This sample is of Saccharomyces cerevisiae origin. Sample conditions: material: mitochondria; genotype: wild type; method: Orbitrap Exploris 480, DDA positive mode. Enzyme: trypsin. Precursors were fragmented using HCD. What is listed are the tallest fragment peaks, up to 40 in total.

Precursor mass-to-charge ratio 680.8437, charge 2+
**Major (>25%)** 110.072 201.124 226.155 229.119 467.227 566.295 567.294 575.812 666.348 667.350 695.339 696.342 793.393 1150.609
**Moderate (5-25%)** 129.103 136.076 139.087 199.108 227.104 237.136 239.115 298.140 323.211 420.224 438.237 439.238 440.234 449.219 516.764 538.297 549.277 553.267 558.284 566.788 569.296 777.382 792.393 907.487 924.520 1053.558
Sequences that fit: unknown